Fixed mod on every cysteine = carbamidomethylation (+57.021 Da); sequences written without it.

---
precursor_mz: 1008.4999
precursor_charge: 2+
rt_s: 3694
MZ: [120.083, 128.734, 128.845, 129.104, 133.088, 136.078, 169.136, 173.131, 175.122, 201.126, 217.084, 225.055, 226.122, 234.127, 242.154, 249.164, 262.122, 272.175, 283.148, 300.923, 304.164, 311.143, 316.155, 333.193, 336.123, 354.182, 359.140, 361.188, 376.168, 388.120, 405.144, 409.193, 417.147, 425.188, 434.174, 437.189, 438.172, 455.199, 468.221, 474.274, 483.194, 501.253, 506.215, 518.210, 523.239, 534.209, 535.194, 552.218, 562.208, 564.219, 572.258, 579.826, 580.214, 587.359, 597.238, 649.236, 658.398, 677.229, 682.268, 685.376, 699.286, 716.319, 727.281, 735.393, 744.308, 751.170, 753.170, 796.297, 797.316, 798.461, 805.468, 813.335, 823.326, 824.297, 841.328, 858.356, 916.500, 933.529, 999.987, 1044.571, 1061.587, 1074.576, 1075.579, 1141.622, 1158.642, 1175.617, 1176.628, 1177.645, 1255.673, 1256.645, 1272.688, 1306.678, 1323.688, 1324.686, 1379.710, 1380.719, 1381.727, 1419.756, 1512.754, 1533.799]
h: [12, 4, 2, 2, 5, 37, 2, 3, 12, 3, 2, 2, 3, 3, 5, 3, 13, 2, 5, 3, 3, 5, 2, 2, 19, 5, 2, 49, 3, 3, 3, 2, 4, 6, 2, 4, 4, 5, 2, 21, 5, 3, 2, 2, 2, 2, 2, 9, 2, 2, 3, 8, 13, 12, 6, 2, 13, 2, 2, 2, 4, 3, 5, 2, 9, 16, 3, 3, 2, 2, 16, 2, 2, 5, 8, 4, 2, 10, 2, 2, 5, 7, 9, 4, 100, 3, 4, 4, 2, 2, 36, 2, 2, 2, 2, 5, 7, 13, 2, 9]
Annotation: y1 +R at 175.122, y2 +E at 304.164, y3 +G at 361.188, y4 +I at 474.274, y5 +L at 587.359, y6 +A at 658.398, y7 +F at 805.468, y8 +Q at 933.529, y9 +Q at 1061.587, y10 +P at 1158.642, y10^2+ at 579.826, y11 +N at 1272.688, y12 +F at 1419.756, y13 +N at 1533.799, b3 +GDY at 336.123, b4 +F at 483.194, b5 +N at 597.238, b6 +F at 744.308, b7 +N at 858.356, y8-17 at 916.500, y9-17 at 1044.571, y10-17 at 1141.622, b5-17 at 580.214, b6-17 at 727.281, b7-17 at 841.328, a4 at 455.199, p-17^2+ at 999.987, internal-PQ at 226.122, internal-FN-28 at 234.127, internal-FN at 262.122, internal-YF-28 at 283.148, internal-YF at 311.143, internal-PQQ at 354.182, internal-NFN at 376.168, internal-FNF at 409.193, internal-YFN at 425.188, internal-PQQF at 501.253, internal-FNFN at 523.239, internal-YFNF at 572.258, internal-PQQFAL at 685.376, imm. F at 120.083, imm. Y at 136.078
Best match: GDYFNFNPQQFALIGER [99%]
Calculated monoisotopic mass: 2014.9537 Da
Matched intensity: 72%
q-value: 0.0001
Likely also present: SLDTSMGFTPLEGLTMGTR (2+), giving b2 at 201.126, b3 at 316.155, y3 at 333.193, y7 at 735.393, y10 at 1074.576, y11 at 1175.617, y13 at 1379.710

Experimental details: Sample conditions: material: bacterial cells; medium: meat simulation medium; time: exponential growth phase. Digestion was done with trypsin. Peptides were fragmented with HCD and the spectra were recorded on Q Exactive HF-X.